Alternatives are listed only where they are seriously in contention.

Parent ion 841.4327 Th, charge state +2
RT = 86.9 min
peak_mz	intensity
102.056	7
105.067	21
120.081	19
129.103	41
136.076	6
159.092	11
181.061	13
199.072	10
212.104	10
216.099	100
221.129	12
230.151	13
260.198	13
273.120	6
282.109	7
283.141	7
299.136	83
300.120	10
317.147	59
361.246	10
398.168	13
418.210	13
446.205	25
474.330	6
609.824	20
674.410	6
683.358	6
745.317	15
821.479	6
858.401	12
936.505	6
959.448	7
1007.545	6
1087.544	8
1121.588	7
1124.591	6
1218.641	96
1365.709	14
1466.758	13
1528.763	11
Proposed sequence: SQTFPNADFAEITKL, probability 99%
Modified residues: none; Formula: C76H116N18O25; Theoretical neutral mass: 1680.8359 Da; Protein's organism: Mus musculus; Neutral mass: 1680.851 Da; Order taken from the database: S1-Q2, A10-E11, K14-L15
Assignments: y2 +KL (260.198), y3 +T (361.246), y4 +I (474.330), y6 +AE (674.410), y7 +F (821.479), y8 +D (936.505), y9 +A (1007.545), y10 +N (1121.588), y11 +P (1218.641), y11²⁺ (609.824), y12 +F (1365.709), y12²⁺ (683.358), y13 +T (1466.758), b2 +SQ (216.099), b3 +T (317.147), b2-NH3 (199.072), b3-H2O (299.136), b3-NH3 (300.120), b4-H2O (446.205), internal PN (212.104), internal TK (230.151), internal PNA (283.141), internal PNAD (398.168), E immonium (102.056), F immonium (120.081)

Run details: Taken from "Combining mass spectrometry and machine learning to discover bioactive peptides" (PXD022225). This one is from Mus musculus. Heat-stabilized tissue extracted with 0.5% acetic acid or 6 M urea, 10 kDa MWCO filtration, C8 StageTips, no reduction/alkylation; nano-LC C18 160 min gradient on Q Exactive/QE HF, top6 HCD DDA. Sample conditions: material: brain; strain: C57BL/KS; genotype: Lepr db/+; health: lean control; time: age 15 weeks. Enzyme: none (no digestion step). Fragmentation technique: HCD.